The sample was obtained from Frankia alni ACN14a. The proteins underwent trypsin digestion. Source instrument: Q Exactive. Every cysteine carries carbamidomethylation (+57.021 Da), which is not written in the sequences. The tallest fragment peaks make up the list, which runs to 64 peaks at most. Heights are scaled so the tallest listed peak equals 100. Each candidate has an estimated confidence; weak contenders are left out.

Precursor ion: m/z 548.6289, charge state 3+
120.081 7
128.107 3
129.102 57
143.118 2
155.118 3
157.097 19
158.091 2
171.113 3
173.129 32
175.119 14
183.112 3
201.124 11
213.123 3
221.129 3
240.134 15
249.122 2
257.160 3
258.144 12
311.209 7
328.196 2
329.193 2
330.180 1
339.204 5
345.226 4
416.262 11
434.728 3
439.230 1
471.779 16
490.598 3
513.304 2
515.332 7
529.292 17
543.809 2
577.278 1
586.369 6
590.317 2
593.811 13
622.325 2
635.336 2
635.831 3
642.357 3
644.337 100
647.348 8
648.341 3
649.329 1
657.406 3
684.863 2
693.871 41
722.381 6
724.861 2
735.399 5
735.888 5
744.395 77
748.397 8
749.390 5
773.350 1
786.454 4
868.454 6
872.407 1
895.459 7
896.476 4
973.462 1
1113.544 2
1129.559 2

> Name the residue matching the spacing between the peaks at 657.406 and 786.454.
Gap: 129.048 | Match: glutamate (E) | Residue mass: 129.043

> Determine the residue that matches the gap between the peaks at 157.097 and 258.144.
Gap of 101.047 observed, consistent with residue mass 101.048 for threonine (T).

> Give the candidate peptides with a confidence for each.
1) GVTVTEDREAAVAAVR 0.99

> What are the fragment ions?
129.10 a2, 143.12 int. AV-CO, 157.10 b2, 158.09 y1-NH3, 171.11 int. AV, 173.13 int. VT-CO, 175.12 y1, 183.11 int. VT-H2O, 201.12 int. VT, 240.13 b3-H2O, 257.16 y2-NH3, 258.14 b3, 328.20 y3-NH3, 339.20 b4-H2O, 345.23 y3, 416.26 y4, 471.78 y9++, 515.33 y5, 529.29 y10++, 586.37 y6, 593.81 y11++, 635.34 y12-H2O++, 644.34 y12++, 657.41 y7, 684.86 y13-H2O++, 693.87 y13++, 735.89 y14-NH3++, 744.40 y14++, 786.45 y8, 1129.56 b11

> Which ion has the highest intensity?
The identity of the m/z 644.337 peak is y12++: the last 12 residues (TEDREAAVAAVR), charge 2+.

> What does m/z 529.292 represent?
The peak at m/z 529.292 is assigned to y10++, which represents the last 10 residues (DREAAVAAVR), charge 2+.